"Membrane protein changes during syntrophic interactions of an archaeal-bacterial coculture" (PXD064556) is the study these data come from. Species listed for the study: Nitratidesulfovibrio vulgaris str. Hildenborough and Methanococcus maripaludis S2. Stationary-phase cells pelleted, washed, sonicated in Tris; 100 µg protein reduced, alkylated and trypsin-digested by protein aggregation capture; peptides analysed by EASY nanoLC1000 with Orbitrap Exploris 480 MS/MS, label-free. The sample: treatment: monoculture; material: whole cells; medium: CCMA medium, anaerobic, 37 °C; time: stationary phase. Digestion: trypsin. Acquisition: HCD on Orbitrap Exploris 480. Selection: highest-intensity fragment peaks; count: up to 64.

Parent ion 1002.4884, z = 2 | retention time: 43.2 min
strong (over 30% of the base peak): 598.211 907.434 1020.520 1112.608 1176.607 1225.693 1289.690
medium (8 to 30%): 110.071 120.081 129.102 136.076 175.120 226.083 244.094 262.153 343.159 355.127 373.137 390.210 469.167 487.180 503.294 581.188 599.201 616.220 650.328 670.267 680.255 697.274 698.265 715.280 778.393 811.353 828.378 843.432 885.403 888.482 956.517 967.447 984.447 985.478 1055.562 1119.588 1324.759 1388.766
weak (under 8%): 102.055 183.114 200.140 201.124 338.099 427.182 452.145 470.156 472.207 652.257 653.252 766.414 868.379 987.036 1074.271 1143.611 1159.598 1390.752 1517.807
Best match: ENENEVLGVIEQM[Oxidation]LGASR - 99%
PTMs: oxidation on M13 | Molecular formula: C82H138N24O32S | Calculated mass: 2002.9630 Da | Matched intensity: 78% | Bonds covered: 15 of 17 | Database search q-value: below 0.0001 | Organism: Methanococcus maripaludis | Residues the ladder does not order: E1-N2, G15-A16
Labelled peaks:
* 175.120 = y1+
* 262.153 = y2+
* 390.210 = y4+
* 503.294 = y5+
* 650.328 = y6+
* 778.393 = y7+
* 907.434 = y8+
* 1020.520 = y9+
* 1119.588 = y10+
* 1176.607 = y11+
* 1289.690 = y12+
* 1388.766 = y13+
* 1517.807 = y14+
* 244.094 = b2+
* 373.137 = b3+
* 487.180 = b4+
* 616.220 = b5+
* 828.378 = b7+
* 885.403 = b8+
* 843.432 = y8-CH4SO+
* 956.517 = y9-CH4SO+
* 1112.608 = y11-CH4SO+
* 1159.598 = y11-NH3+
* 1225.693 = y12-CH4SO+
* 1324.759 = y13-CH4SO+
* 226.083 = b2-H2O+
* 355.127 = b3-H2O+
* 469.167 = b4-H2O+
* 470.156 = b4-NH3+
* 598.211 = b5-H2O+
* 599.201 = b5-NH3+
* 697.274 = b6-H2O+
* 698.265 = b6-NH3+
* 811.353 = b7-NH3+
* 868.379 = b8-NH3+
* 967.447 = b9-NH3+
* 102.055 = a1+
* 472.207 = int(ENEV)